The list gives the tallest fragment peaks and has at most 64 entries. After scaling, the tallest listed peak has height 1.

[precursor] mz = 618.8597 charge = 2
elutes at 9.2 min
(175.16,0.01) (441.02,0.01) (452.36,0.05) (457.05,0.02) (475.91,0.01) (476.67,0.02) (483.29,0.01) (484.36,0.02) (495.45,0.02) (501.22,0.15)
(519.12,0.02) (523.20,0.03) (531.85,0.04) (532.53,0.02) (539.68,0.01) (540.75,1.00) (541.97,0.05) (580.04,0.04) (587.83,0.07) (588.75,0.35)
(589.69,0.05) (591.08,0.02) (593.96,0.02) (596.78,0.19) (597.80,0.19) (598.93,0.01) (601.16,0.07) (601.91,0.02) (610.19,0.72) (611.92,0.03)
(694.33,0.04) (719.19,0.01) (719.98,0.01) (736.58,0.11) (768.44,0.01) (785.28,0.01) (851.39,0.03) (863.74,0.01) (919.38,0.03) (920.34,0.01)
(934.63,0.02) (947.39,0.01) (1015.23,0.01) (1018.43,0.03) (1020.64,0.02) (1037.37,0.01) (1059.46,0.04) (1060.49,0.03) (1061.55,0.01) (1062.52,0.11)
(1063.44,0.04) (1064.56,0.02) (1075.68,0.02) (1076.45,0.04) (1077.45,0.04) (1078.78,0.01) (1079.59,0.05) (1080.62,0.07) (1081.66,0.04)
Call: [TMTpro]-FAGRPTQR
Confidence in the match: 0.98
Other candidates: nothing close
Modified residues: a TMTpro tag on the N-terminus; Explained intensity: 29%; Bond coverage: 4 of 7; Residues whose order the peaks leave open: G3-R4, P5-Q7
Interpreted peaks: y4+ = 501.22 | b1+ = 452.36 | b2+ = 523.20 | b4+ = 736.58 | b7+ = 1062.52 | a2+ = 495.45 | parent-H2O++ = 610.19 | b7+ iso1 = 1063.44

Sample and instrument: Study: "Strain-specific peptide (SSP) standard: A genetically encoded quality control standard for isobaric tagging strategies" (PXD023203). The analysed material came from Mus musculus. Sample details: material: liver; mixed channels: liver from 8 mouse strains (129S1/SvImJ, A/J, C57BL/6J, CAST/EiJ, NOD/ShiLtJ, NZO/HlLtJ, PWK/PhJ, WSB/EiJ). Protein cleavage by trypsin. The peptide ions were fragmented by CID; the mass spectrometer was Orbitrap Eclipse. Low-resolution MS/MS; allow 0.5 m/z on fragment masses.